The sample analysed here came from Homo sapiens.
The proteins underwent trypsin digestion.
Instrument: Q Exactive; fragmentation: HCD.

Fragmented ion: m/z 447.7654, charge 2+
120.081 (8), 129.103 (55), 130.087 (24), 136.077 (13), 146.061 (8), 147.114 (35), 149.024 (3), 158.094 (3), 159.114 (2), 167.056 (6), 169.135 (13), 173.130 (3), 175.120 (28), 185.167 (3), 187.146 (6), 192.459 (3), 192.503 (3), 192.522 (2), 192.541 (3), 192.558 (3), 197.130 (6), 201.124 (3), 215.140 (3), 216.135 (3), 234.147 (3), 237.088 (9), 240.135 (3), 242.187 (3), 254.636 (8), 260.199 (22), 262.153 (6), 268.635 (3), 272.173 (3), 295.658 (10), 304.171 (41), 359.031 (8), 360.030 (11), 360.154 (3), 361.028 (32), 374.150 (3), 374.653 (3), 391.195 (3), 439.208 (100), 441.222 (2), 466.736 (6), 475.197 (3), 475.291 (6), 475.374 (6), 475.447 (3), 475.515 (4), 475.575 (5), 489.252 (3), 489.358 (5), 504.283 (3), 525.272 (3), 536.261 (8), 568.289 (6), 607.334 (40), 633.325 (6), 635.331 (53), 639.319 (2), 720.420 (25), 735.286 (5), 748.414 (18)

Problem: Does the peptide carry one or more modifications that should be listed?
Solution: Affirmative: cyclisation to pyroglutamate on the N-terminus.

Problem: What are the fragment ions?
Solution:
147.114 → y(1)
260.199 → y(2)
439.208 → b(4)
536.261 → b(5)
268.635 → b(5)^2
635.331 → b(6)
748.414 → b(7)
129.103 → y(1)-H2O
130.087 → y(1)-NH3
242.187 → y(2)-H2O
607.334 → a(6)
720.420 → a(7)

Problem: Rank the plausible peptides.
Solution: (-17.03)-QRGNPVLK (almost certain)

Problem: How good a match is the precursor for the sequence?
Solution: m/z (calc) = 447.7614; error = +8.9 ppm.

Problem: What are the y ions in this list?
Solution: y1 and y2.

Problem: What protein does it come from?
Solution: DNA excision repair protein ERCC-1 (ERCC1, P07992), residues 107 to 114.